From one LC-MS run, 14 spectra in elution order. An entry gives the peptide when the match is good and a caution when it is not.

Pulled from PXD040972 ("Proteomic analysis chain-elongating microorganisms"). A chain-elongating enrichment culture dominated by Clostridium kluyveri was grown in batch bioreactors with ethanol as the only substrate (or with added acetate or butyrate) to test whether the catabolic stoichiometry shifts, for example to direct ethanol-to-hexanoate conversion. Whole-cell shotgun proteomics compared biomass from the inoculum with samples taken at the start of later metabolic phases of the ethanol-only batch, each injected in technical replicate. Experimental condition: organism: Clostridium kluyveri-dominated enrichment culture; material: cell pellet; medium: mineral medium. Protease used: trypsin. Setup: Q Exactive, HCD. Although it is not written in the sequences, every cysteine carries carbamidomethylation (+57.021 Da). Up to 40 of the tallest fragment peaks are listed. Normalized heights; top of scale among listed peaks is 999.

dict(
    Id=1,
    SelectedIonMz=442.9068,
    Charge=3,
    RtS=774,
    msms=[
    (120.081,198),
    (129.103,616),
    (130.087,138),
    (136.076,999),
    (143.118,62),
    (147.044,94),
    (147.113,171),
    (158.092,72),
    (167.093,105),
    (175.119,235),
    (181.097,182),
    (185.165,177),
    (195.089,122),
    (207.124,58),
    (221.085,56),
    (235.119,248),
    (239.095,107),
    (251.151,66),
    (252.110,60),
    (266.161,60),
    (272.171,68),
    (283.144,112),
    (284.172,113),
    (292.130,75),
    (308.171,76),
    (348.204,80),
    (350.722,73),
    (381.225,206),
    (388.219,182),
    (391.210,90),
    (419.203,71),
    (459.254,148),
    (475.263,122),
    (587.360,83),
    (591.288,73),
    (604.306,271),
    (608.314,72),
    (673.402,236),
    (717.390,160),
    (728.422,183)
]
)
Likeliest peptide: YQIGHPLHPHK
Reliability: 99%
Other contenders: none
Calculated monoisotopic mass: 1325.6993 Da; Precursor error: -0.5 ppm; Bond coverage: 6 of 10
Fragment matches: y1-H2O = 129.103 | y1-NH3 = 130.087 | Imm-Y = 136.076 | y1 = 147.113 | y2-H2O = 266.161 | y2 = 284.172 | b2 = 292.130 | y8+++ = 308.171 | HPL internal = 348.204 | y3 = 381.225 | y6 = 728.422

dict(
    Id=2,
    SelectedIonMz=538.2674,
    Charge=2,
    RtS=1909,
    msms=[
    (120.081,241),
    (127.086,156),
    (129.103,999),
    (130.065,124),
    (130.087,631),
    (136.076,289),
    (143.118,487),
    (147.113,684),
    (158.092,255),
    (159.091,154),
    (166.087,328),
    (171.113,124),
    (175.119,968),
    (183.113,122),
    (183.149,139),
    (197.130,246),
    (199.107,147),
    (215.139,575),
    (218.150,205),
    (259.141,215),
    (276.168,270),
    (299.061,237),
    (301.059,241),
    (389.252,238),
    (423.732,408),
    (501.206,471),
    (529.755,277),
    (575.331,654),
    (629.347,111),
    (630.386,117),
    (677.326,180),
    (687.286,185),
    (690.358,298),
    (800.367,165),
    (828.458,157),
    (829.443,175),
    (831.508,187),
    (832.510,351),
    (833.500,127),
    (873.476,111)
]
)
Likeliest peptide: NDRDWLTR
Reliability: 99%
Other contenders: none
Calculated monoisotopic mass: 1074.5207 Da; Precursor error: -0.4 ppm; Bond coverage: 6 of 7
Fragment matches: y1-NH3 = 158.092 | Imm-W = 159.091 | y1 = 175.119 | LT-H2O internal = 197.130 | LT internal = 215.139 | y2-NH3 = 259.141 | y2 = 276.168 | y3 = 389.252 | y6++ = 423.732 | b4 = 501.206 | parent-NH3++ = 529.755 | y4 = 575.331 | b5 = 687.286 | y5 = 690.358 | b6 = 800.367

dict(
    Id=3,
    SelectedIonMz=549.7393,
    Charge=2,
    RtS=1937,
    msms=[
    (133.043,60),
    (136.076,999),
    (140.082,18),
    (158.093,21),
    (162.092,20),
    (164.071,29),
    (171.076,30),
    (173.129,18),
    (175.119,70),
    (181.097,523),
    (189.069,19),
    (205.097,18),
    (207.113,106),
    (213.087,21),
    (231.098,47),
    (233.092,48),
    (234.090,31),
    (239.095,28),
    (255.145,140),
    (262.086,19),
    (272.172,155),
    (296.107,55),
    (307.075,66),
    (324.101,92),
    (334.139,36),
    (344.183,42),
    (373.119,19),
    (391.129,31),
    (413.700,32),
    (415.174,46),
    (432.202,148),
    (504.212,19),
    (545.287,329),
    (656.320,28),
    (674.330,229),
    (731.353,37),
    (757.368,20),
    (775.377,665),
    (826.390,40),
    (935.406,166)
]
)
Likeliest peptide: YCTELCPR
Reliability: 99%
Other contenders: none
Calculated monoisotopic mass: 1097.4634 Da; Precursor error: +0.6 ppm; Bond coverage: 7 of 7
Fragment matches: Imm-C(cam) = 133.043 | Imm-Y = 136.076 | y1-NH3 = 158.093 | y1 = 175.119 | TE-H2O internal = 213.087 | TE internal = 231.098 | CT-CO internal = 234.090 | y2-NH3 = 255.145 | CT internal = 262.086 | y2 = 272.172 | a2 = 296.107 | b2 = 324.101 | TEL internal = 344.183 | CTE-H2O internal = 373.119 | CTE internal = 391.129 | y3-NH3 = 415.174 | y3 = 432.202 | CTEL internal = 504.212 | y4 = 545.287 | y5-H2O = 656.320 | y5 = 674.330 | y6-H2O = 757.368 | y6 = 775.377 | y7 = 935.406

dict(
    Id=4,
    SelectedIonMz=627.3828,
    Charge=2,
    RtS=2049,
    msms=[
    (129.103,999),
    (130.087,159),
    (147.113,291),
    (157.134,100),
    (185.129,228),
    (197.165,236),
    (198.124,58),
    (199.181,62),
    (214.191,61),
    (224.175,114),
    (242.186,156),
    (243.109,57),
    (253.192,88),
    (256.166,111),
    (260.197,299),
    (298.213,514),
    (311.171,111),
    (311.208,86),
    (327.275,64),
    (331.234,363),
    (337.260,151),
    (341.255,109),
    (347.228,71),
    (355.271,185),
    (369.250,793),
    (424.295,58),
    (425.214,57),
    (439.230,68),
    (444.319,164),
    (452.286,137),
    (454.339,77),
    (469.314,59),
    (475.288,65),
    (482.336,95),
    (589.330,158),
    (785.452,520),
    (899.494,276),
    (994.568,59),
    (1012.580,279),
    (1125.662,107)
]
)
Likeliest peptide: KLINPVNQSIK
Reliability: 99%
Other contenders: none
Calculated monoisotopic mass: 1252.7503 Da; Precursor error: +0.6 ppm; Bond coverage: 9 of 10
Fragment matches: y1-H2O = 129.103 | y1-NH3 = 130.087 | y1 = 147.113 | a2 = 214.191 | b2-H2O = 224.175 | b2 = 242.186 | NQ internal = 243.109 | y2 = 260.197 | NPV internal = 311.171 | a3 = 327.275 | b3-H2O = 337.260 | y3 = 347.228 | b3 = 355.271 | NPVN internal = 425.214 | PVNQ internal = 439.230 | b4-NH3 = 452.286 | b4 = 469.314 | y4 = 475.288 | y5 = 589.330 | y7 = 785.452 | y8 = 899.494 | b9 = 994.568 | y9 = 1012.580 | y10 = 1125.662

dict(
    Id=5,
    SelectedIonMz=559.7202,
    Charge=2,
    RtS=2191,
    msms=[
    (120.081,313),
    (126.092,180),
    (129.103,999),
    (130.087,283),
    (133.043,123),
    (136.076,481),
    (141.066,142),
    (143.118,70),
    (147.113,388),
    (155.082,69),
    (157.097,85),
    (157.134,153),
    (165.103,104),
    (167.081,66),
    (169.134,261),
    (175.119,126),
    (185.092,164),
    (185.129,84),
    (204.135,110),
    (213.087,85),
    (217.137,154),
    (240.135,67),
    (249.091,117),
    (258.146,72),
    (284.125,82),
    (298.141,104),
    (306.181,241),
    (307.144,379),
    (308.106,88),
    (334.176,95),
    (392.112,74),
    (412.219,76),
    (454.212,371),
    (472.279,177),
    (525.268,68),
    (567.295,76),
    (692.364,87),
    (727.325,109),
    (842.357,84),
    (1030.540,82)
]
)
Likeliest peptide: M(ox)EDCIFCK
Reliability: 99%
Other contenders: none
Calculated monoisotopic mass: 1117.4242 Da; Precursor error: +1.4 ppm; Bond coverage: 6 of 7
Fragment matches: Imm-F = 120.081 | y1-H2O = 129.103 | y1-NH3 = 130.087 | Imm-C(cam) = 133.043 | y1 = 147.113 | b2-CH4SO = 213.087 | a2 = 249.091 | y2 = 307.144 | b3 = 392.112 | y3 = 454.212 | y4 = 567.295 | y5 = 727.325 | y6 = 842.357

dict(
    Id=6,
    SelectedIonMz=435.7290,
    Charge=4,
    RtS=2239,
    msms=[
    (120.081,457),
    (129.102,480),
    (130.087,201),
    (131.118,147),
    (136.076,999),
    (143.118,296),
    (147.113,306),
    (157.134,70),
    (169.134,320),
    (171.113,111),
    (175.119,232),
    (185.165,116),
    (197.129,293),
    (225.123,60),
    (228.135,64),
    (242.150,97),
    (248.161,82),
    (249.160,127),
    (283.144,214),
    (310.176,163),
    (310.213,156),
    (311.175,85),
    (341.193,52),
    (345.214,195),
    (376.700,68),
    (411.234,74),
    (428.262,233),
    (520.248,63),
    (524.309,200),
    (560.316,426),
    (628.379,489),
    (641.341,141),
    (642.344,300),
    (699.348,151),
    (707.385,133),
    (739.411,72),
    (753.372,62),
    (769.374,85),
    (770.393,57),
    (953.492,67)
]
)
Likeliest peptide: NKYNAPVAISEKDYK
Reliability: 90%
Other contenders: none
Calculated monoisotopic mass: 1738.8890 Da; Precursor error: -1.2 ppm; Bond coverage: 5 of 14
Fragment matches: y1-H2O = 129.102 | y1-NH3 = 130.087 | Imm-Y = 136.076 | y1 = 147.113 | y2 = 310.176 | b4 = 520.248 | y6 = 769.374 | y8 = 953.492

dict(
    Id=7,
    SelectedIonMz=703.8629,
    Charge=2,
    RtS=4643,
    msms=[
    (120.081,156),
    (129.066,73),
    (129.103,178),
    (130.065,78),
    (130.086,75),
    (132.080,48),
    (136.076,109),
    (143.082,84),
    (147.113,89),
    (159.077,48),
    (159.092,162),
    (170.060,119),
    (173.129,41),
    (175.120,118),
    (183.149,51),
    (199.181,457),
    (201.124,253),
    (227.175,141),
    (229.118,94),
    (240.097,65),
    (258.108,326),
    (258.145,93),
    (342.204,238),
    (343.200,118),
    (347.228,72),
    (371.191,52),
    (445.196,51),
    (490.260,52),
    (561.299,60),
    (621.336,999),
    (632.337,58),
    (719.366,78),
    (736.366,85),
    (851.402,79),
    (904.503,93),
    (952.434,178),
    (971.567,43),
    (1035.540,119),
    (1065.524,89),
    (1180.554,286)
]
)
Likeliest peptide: IIDLTDDPSVYR
Reliability: 99%
Other contenders: none
Calculated monoisotopic mass: 1405.7089 Da; Precursor error: +1.7 ppm; Bond coverage: 7 of 11
Fragment matches: Imm-Y = 136.076 | y1 = 175.120 | a2 = 199.181 | ID-CO internal = 201.124 | b2 = 227.175 | ID internal = 229.118 | b3 = 342.204 | DLTD internal = 445.196 | y5 = 621.336 | y6 = 736.366 | y7 = 851.402 | y8 = 952.434 | y9 = 1065.524 | y10 = 1180.554
Looks chimeric with: WGLTREEQDEFSAASQQK, 3+, precursor 704.00. Ions: y1 = 147.113 | y4 = 490.260 | y5 = 561.299 | y6 = 632.337 | y7 = 719.366

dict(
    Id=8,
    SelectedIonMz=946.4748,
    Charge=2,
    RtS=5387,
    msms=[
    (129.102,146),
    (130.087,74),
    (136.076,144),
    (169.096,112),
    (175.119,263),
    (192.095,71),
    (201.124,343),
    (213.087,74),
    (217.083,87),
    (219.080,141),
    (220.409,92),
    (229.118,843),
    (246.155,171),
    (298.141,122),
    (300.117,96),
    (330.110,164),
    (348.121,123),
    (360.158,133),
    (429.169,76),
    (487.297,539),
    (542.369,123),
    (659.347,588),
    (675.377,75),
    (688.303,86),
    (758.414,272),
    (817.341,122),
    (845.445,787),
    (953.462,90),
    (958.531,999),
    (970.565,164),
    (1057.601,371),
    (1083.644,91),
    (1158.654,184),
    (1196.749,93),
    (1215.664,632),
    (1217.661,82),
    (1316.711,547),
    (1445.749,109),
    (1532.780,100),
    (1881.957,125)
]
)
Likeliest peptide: VEMSETGTVLSVGDQIAR
Reliability: 99%
Other contenders: none
Calculated monoisotopic mass: 1890.9357 Da; Precursor error: -0.3 ppm; Bond coverage: 14 of 17
Fragment matches: y1 = 175.119 | a2 = 201.124 | SE internal = 217.083 | MS internal = 219.080 | b2 = 229.118 | y2 = 246.155 | EMS-H2O internal = 330.110 | EMS internal = 348.121 | b3 = 360.158 | y4 = 487.297 | y6 = 659.347 | y7 = 758.414 | b8-H2O = 817.341 | y8 = 845.445 | y9 = 958.531 | y10 = 1057.601 | y11 = 1158.654 | y12 = 1215.664 | y13 = 1316.711 | y14 = 1445.749 | y15 = 1532.780

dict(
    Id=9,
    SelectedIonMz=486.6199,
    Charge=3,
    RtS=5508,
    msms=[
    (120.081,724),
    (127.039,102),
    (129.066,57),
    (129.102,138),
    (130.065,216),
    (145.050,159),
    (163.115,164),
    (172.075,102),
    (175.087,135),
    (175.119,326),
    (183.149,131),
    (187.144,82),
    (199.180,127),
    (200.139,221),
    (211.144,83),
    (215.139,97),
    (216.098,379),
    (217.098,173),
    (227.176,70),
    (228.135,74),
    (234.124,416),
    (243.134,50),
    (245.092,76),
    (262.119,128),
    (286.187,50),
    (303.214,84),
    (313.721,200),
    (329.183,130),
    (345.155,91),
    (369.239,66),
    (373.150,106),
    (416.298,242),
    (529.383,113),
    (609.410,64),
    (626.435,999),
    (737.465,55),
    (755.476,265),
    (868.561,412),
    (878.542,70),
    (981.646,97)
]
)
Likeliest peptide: NFTNILEPIIKR
Reliability: 99%
Other contenders: none
Calculated monoisotopic mass: 1456.8402 Da; Precursor error: -1.6 ppm; Bond coverage: 9 of 11
Fragment matches: Imm-F = 120.081 | y1 = 175.119 | PI-CO internal = 183.149 | IL-CO internal = 199.180 | y3-NH3++ = 200.139 | PI internal = 211.144 | LE-CO internal = 215.139 | TN internal = 216.098 | IL internal = 227.176 | NI internal = 228.135 | a2 = 234.124 | LE internal = 243.134 | b2-NH3 = 245.092 | b2 = 262.119 | y2-NH3 = 286.187 | y2 = 303.214 | y5++ = 313.721 | TNI internal = 329.183 | b3-H2O = 345.155 | y6-H2O++ = 369.239 | y3 = 416.298 | y4 = 529.383 | y5-NH3 = 609.410 | y5 = 626.435 | y6-H2O = 737.465 | y6 = 755.476 | y7 = 868.561 | y8 = 981.646

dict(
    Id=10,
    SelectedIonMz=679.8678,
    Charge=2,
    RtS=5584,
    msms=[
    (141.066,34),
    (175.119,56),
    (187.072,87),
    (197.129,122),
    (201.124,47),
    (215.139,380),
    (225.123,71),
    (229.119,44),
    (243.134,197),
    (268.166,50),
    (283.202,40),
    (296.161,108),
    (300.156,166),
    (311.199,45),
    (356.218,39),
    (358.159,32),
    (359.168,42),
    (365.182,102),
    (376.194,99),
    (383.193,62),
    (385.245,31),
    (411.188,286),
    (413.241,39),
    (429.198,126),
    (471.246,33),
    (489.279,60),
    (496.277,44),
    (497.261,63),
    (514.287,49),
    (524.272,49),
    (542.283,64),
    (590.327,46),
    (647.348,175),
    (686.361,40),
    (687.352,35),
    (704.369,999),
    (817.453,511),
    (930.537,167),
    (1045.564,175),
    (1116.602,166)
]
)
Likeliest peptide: ELADLLGGTIGGSR
Reliability: 99%
Other contenders: none
Calculated monoisotopic mass: 1357.7201 Da; Precursor error: +0.7 ppm; Bond coverage: 10 of 13
Fragment matches: y1 = 175.119 | AD internal = 187.072 | DL-CO internal = 201.124 | a2 = 215.139 | b2-H2O = 225.123 | DL internal = 229.119 | b2 = 243.134 | b3-H2O = 296.161 | LAD internal = 300.156 | y4-NH3 = 359.168 | y4 = 376.194 | b4-H2O = 411.188 | LADL internal = 413.241 | b4 = 429.198 | y5 = 489.279 | a5 = 514.287 | b5-H2O = 524.272 | b5 = 542.283 | y6 = 590.327 | y7 = 647.348 | y8-H2O = 686.361 | y8 = 704.369 | y9 = 817.453 | y10 = 930.537 | y11 = 1045.564 | y12 = 1116.602

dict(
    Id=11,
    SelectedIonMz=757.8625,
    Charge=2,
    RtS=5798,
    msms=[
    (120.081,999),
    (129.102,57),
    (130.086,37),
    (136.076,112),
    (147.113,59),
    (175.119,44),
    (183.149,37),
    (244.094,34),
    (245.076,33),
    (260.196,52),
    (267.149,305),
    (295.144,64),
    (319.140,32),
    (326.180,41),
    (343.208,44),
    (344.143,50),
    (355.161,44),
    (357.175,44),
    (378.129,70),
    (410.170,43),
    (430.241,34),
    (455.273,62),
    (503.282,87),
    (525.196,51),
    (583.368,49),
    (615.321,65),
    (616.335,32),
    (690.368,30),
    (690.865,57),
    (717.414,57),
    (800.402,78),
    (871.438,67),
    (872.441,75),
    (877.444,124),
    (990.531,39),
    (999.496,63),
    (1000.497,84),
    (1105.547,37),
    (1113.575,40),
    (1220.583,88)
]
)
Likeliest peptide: FFDDICTINEIK
Reliability: 99%
Other contenders: none
Calculated monoisotopic mass: 1513.7123 Da; Precursor error: -1.2 ppm; Bond coverage: 8 of 11
Fragment matches: Imm-F = 120.081 | y1-H2O = 129.102 | y1-NH3 = 130.086 | y1 = 147.113 | NE internal = 244.094 | y2 = 260.196 | a2 = 267.149 | b2 = 295.144 | DDI internal = 344.143 | INE internal = 357.175 | FDD internal = 378.129 | b3 = 410.170 | y4 = 503.282 | b4 = 525.196 | y6 = 717.414 | y7 = 877.444 | y8 = 990.531 | y9 = 1105.547 | y10 = 1220.583

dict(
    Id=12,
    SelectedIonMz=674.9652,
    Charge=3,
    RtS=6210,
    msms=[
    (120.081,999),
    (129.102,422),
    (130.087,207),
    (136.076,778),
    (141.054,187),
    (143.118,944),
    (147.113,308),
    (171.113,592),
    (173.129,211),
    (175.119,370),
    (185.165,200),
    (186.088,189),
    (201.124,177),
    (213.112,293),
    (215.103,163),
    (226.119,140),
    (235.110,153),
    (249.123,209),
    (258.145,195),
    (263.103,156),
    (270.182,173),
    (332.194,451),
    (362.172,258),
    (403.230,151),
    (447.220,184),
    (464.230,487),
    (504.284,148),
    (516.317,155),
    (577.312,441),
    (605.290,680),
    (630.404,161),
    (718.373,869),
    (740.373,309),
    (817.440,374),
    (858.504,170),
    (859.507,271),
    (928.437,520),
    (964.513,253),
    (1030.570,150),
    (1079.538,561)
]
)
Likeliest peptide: ANFTGECSEVGMYLAMSR
Reliability: 90%
Other contenders: none
Calculated monoisotopic mass: 2021.8645 Da; Precursor error: +4.6 ppm; Bond coverage: 6 of 17
Fragment matches: Imm-F = 120.081 | Imm-Y = 136.076 | y1 = 175.119 | b2 = 186.088 | y4 = 464.230 | y5 = 577.312 | y6 = 740.373 | y8 = 928.437

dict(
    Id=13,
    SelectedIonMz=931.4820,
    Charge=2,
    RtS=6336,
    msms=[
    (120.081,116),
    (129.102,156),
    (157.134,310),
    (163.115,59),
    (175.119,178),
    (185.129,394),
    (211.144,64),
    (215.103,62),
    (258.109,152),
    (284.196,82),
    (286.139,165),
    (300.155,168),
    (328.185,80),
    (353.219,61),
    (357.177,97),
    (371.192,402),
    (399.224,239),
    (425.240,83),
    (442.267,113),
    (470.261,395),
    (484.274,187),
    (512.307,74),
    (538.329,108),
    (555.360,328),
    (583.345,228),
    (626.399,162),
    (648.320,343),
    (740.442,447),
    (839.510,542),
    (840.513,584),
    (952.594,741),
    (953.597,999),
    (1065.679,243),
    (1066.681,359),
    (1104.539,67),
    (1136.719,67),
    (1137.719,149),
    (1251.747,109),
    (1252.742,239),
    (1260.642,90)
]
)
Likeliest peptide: FGVNLAGVEIVDPETSSK
Reliability: 60%
Other contenders: none
Fragment matches: Imm-F = 120.081 | y1-H2O = 129.102 | y6 = 648.320 | y10 = 1104.539 | y12 = 1260.642

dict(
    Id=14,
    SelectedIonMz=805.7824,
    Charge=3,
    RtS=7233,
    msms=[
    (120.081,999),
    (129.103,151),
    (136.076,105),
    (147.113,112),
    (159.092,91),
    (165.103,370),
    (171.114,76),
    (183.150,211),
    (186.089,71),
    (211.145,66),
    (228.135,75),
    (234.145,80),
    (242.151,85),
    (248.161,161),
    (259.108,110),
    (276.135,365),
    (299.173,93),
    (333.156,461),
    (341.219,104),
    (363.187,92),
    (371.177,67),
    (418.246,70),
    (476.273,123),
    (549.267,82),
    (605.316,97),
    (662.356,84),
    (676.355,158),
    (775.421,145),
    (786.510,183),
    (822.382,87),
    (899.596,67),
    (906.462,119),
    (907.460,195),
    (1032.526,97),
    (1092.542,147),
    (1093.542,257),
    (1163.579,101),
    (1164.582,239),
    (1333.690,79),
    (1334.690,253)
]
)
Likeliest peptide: YSAQVICPIIAGGDAIGAVIIVSK
Reliability: 90%
Other contenders: none
Calculated monoisotopic mass: 2414.3243 Da; Precursor error: +0.4 ppm; Bond coverage: 8 of 23
Fragment matches: y1-H2O = 129.103 | Imm-Y = 136.076 | y1 = 147.113 | y2 = 234.145 | b5 = 549.267 | b6 = 662.356 | y8 = 786.510 | b7 = 822.382 | y9 = 899.596 | b9 = 1032.526
Looks chimeric with: FQGLAWMVAELDTK, 2+, precursor 804.91. Ions: y2 = 248.161 | b2 = 276.135 | b3 = 333.156 | y3 = 363.187 | y4 = 476.273 | y5 = 605.316 | y6 = 676.355 | y7 = 775.421 | y8 = 906.462 | y9 = 1092.542 | y10 = 1163.579 | y12 = 1333.690